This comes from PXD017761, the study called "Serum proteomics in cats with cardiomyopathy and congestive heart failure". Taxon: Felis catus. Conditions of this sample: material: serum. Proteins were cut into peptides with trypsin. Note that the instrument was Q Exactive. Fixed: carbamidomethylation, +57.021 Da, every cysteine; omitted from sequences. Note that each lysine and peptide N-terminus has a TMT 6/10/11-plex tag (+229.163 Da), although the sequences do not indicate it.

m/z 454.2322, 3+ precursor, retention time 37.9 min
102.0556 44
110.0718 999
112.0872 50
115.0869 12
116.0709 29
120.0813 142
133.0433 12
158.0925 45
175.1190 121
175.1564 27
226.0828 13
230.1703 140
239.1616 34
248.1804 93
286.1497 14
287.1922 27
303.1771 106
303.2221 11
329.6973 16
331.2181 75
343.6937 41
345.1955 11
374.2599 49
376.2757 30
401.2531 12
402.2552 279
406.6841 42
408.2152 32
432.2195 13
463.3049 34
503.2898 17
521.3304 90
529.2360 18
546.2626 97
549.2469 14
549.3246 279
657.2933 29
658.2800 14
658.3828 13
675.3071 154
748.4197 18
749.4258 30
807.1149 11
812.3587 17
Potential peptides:
* TAFHENEQR: 0.99
Formula: C55[13C]4H90N17[15N]O19
Precursor error: +1.0 ppm
Intensity explained: 87%
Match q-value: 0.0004
From protein: Albumin (ALB, P49064)
Taxon: Felis catus
Neutral mass: 1359.675 Da
Peak identities: y1+ = 175.1190 | y2+ = 303.1771 | y3+ = 432.2195 | y4+ = 546.2626 | y5+ = 675.3071 | y6+ = 812.3587 | y6++ = 406.6841 | b1+ = 331.2181 | b2+ = 402.2552 | b3+ = 549.3246 | b4++ = 343.6937 | b5++ = 408.2152 | y1-NH3+ = 158.0925 | y2-NH3+ = 286.1497 | y4-NH3+ = 529.2360 | y5-H2O+ = 657.2933 | y5-NH3+ = 658.2800 | a1+ = 303.2221 | a2+ = 374.2599 | a3+ = 521.3304 | imm E = 102.0556 | imm H = 110.0718 | imm R-NH3 = 112.0872 | imm F = 120.0813 | tag ion = 230.1703